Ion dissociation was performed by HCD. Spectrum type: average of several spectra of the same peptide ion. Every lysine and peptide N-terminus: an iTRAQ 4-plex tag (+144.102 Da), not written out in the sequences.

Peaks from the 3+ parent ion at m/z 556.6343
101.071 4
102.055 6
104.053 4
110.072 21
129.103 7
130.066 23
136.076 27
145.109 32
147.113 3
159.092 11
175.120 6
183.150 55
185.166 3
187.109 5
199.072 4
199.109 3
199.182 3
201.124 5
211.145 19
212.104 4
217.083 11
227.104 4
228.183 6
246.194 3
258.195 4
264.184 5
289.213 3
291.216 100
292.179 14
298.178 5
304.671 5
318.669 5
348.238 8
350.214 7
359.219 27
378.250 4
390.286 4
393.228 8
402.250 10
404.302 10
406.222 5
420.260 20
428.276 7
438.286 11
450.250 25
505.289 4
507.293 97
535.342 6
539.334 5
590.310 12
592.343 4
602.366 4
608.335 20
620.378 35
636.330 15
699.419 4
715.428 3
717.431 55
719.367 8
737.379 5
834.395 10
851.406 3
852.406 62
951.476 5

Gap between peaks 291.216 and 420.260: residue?
The residue matching the gap of 129.044 is glutamate (E), residue mass 129.043.

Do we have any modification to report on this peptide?
None to report.

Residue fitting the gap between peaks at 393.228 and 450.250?
The residue matching the gap of 57.022 is glycine (G), residue mass 57.021.

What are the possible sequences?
{"FTGWTDVPLSEK": "99%"}

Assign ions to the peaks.
291.216 is y1+, 420.260 is y2+, 507.293 is y3+, 620.378 is y4+, 717.431 is y5+, 359.219 is y5++, 292.179 is b1+, 393.228 is b2+, 450.250 is b3+, 636.330 is b4+, 737.379 is b5+, 852.406 is b6+, 951.476 is b7+, 402.250 is y2-H2O+, 602.366 is y4-H2O+, 699.419 is y5-H2O+, 350.214 is y5-H2O++, 719.367 is b5-H2O+, 834.395 is b6-H2O+, 264.184 is a1+, 608.335 is a4+, 183.150 is PL-CO internal, 199.072 is TD-H2O internal, 201.124 is LS internal, 211.145 is PL internal, 217.083 is TD internal, 298.178 is PLS internal, 102.055 is imm E, 159.092 is imm W, 145.109 is cleaved tag

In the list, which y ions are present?
y1, y2, y3, y4 and y5.